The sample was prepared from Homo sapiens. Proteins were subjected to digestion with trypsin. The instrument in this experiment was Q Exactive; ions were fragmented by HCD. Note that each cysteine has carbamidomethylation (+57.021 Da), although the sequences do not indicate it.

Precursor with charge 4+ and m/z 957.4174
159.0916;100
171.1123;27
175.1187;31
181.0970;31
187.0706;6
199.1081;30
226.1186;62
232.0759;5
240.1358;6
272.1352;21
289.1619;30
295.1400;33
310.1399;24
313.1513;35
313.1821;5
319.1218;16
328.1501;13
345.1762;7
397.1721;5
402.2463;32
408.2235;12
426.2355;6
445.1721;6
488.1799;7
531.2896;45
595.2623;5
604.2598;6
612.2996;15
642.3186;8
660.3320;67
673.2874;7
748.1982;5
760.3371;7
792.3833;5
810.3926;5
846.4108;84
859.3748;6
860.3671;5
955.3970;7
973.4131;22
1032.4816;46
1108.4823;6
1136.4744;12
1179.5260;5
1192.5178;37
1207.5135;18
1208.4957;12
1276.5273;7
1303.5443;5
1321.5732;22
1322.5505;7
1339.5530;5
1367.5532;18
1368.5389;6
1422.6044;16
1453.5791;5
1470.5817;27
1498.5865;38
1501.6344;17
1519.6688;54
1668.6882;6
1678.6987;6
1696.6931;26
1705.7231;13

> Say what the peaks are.
175.1187 [y1 +R], 289.1619 [y2 +N], 402.2463 [y3 +I], 531.2896 [y4 +E], 660.3320 [y5 +E], 846.4108 [y6 +W], 1032.4816 [y7 +W], 1192.5178 [y8 +C], 1321.5732 [y9 +E], 1422.6044 [y10 +T], 1519.6688 [y11 +P], 760.3371 [y11 2+], 1705.7231 [y13 +GE], 187.0706 [b2 +EG], 673.2874 [b6], 859.3748 [b7 +W], 973.4131 [b8 +N], 1136.4744 [b9 +Y], 1207.5135 [b10 +A], 604.2598 [b10 2+], 1367.5532 [b11 +C], 1498.5865 [b12 +M], 1696.6931 [b14 +PT], 272.1352 [y2-NH3], 642.3186 [y5-H2O], 1303.5443 [y9-H2O], 1501.6344 [y11-H2O], 955.3970 [b8-H2O], 595.2623 [b10-H2O 2+], 1108.4823 [a9], 1179.5260 [a10], 1339.5530 [a11], 1470.5817 [a12], 1668.6882 [a14], 171.1123 [LG internal], 181.0970 [PT-H2O internal], 199.1081 [PT internal], 226.1186 [PQ internal], 232.0759 [AC internal], 295.1400 [PQS-H2O internal], 310.1399 [EPT-H2O internal], 313.1513 [PQS internal], 328.1501 [EPT internal], 426.2355 [PQSL internal], 445.1721 [WEE internal], 488.1799 [PTEC internal], 612.2996 [PQSLGE internal], 159.0916 [imm W]

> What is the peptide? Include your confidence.
EGSDRQWNYACMPTPQSLGEPTECWWEEINR, confident, 99%

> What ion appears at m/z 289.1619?
The ion at m/z 289.1619 is y2, corresponding to the last 2 residues (NR), charge 1+.

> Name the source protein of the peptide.
Dermatopontin (DPT, Q07507), residues 67 to 97.

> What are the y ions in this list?
y1, y2, y3, y4, y5, y6, y7, y8, y9, y10, y11 and y13.